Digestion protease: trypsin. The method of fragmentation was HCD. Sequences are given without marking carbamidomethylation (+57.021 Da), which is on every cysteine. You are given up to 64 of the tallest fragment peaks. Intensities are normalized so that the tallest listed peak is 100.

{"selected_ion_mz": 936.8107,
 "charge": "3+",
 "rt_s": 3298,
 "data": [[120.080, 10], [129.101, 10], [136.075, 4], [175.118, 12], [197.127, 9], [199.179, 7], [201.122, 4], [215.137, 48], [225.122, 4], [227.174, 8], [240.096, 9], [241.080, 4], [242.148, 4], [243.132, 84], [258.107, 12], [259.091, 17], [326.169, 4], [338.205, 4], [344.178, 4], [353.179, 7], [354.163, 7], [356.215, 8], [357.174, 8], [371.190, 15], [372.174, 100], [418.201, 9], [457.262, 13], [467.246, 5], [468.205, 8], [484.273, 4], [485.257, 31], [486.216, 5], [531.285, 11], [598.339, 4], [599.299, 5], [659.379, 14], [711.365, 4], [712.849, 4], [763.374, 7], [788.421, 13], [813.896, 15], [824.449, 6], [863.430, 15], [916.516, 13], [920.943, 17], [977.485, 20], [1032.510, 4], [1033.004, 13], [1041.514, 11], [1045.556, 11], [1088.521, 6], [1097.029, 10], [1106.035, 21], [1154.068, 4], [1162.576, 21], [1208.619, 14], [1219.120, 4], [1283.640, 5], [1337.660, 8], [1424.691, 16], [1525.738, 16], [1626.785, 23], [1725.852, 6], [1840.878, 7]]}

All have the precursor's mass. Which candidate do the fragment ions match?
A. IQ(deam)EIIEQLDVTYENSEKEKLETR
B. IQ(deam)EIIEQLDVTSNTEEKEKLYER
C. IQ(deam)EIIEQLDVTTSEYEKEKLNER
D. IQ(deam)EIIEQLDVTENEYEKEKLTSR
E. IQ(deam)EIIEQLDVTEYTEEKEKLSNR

Select C (IQ(deam)EIIEQLDVTTSEYEKEKLNER). b and y ions matched to peaks: 19 for A, 19 for B, 29 for C, 19 for D and 19 for E.

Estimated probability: 85%
Other candidates: IQEIIEQLDVTTSEYEKEKLNER with an M+1 precursor (confidence 15%)
Annotation, taking the likeliest candidate: 136.075 (immonium Y), 175.118 (y1), 199.179 (int(II-CO)), 201.122 (int(VT)), 215.137 (a2), 225.122 (b2-H2O), 227.174 (int(II)), 240.096 (int(EQ-H2O)), 241.080 (int(Q(deam)E-H2O)), 242.148 (int(QL)), 243.132 (b2), 258.107 (int(EQ)), 259.091 (int(Q(deam)E)), 338.205 (int(EII-H2O)), 344.178 (a3), 353.179 (int(IEQ-H2O)), 354.163 (b3-H2O), 356.215 (int(EII)), 357.174 (int(QLD)), 371.190 (int(IEQ)), 372.174 (b3), 418.201 (y3), 457.262 (a4), 467.246 (b4-H2O), 484.273 (int(IIEQ)), 485.257 (b4), 486.216 (int(EQLD)), 531.285 (y4), 598.339 (b5), 659.379 (y5), 712.849 (y11++), 763.374 (y12++), 788.421 (y6), 813.896 (y13++), 863.430 (y14++), 916.516 (y7), 920.943 (y15++), 977.485 (y16++), 1032.510 (y17-H2O++), 1033.004 (y17-NH3++), 1041.514 (y17++), 1045.556 (y8), 1097.029 (y18-H2O++), 1106.035 (y18++), 1154.068 (y19-NH3++), 1162.576 (y19++), 1208.619 (y9), 1219.120 (y20++), 1283.640 (y21++), 1337.660 (y10), 1424.691 (y11), 1525.738 (y12), 1626.785 (y13), 1725.852 (y14), 1840.878 (y15)